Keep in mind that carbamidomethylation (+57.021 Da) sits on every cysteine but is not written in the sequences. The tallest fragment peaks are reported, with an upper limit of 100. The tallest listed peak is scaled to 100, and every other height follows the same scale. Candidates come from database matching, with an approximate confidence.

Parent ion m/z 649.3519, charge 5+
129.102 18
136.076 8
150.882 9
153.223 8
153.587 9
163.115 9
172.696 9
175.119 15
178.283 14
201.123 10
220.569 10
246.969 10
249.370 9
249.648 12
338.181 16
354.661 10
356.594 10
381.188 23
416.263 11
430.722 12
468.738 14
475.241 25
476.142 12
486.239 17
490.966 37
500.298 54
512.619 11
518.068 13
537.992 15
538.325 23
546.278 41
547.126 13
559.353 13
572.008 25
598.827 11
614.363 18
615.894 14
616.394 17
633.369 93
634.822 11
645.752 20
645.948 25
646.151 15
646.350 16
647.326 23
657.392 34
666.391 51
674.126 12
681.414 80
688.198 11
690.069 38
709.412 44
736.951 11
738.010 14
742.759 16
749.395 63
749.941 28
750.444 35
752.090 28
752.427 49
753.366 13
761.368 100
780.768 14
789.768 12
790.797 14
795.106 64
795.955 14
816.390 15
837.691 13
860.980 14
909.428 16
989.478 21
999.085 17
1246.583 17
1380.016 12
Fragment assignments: 136.076: imm(Y), 175.119: y1+, 249.648: b4++, 338.181: y2+, 381.188: y6++, 430.722: y7++, 475.241: y3+, 486.239: y8-H2O++, 500.298: b13+++, 537.992: b14+++, 538.325: b14+++ 13C, 546.278: y4+, 559.353: b10++, 614.363: b16+++, 615.894: b11++, 616.394: b11++ 13C, 633.369: b17+++, 645.752: prec-H2O^5, 645.948: prec-NH3^5, 646.151: prec-NH3^5 13C, 646.350: prec-NH3^5 13C2, 647.326: y5+, 681.414: b12++, 690.069: b19+++, 749.941: b13++, 750.444: b13++ 13C, 752.090: b21+++, 752.427: b21+++ 13C, 761.368: y6+, 795.106: b22+++, 816.390: y15++, 989.478: y8+, 999.085: b18++, 1246.583: y11+
Best match: RGQRPAKPLLLMHITQGVAGEEVNTAHYR
Confidence: 99%
Chemical formula: C141H232N46O40S
Monoisotopic mass: 3241.7255 Da
Precursor error: -0.7 ppm
Explained intensity: 60%
Bond coverage: 18 of 28
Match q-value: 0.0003
Source protein: Iron-sulfur cluster assembly protein SufD (sufD, P77689)
Location: 144-172
Organism: Escherichia coli
Observed mass: 3241.723 Da
Order taken from the database: R1-R4, P5-L10, T15-Q16, G20-E21

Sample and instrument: The sample material stems from Escherichia coli. Conditions of this sample: material: Fanconi anaemia monoubiquitin ligase complex; extract: SCX fractionation; fraction: SCX 25 to 28. Peptides were produced with trypsin as the protease. Source instrument: Q Exactive.